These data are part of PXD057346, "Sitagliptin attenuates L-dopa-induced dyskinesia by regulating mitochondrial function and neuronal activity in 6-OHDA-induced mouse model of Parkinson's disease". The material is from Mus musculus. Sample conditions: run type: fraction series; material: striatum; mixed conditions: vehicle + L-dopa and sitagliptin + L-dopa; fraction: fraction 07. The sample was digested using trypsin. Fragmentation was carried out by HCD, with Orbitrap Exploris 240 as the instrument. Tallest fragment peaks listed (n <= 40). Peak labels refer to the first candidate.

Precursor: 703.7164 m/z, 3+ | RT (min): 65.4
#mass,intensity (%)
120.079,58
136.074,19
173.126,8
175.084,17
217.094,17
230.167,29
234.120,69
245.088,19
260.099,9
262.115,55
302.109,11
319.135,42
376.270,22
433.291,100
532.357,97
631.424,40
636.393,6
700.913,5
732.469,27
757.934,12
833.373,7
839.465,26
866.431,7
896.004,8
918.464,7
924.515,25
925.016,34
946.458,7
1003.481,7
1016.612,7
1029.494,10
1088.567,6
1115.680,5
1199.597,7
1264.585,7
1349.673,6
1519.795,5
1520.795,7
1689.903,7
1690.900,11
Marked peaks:
m/z 376.27: y1
m/z 433.29: y2
m/z 532.36: y3
m/z 631.42: y4
m/z 732.47: y5
m/z 1016.61: y8
m/z 1115.68: y9
m/z 636.39: y10²⁺
m/z 700.91: y11²⁺
m/z 757.93: y12²⁺
m/z 839.47: y13²⁺
m/z 896.00: y14²⁺
m/z 924.52: y15²⁺
m/z 262.12: b2
m/z 319.14: b3
m/z 1264.59: b11
m/z 245.09: b2-NH3
m/z 302.11: b3-NH3
m/z 234.12: a2
m/z 120.08: imm F
m/z 136.07: imm Y
m/z 230.17: intact tag
m/z 925.02: y15²⁺ M+1
First choice: NFGLYNERVGNLTVVGK[TMT6plex]
Confidence in the match: almost certain
Other candidates: none found
PTMs: a TMT 6/10/11-plex tag on K17 | Molecular formula: C92[13C]4H154N25[15N]O27 | Calculated monoisotopic mass: 2108.1581 Da | Mass error: -14.6 ppm | Backbone bonds with an ion: 14 of 16 | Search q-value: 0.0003 | Protein: Aspartate aminotransferase, cytoplasmic (Got1, P05201) | Neutral mass: 2108.127 Da | Residues the ladder does not order: N1-F2, G10-N11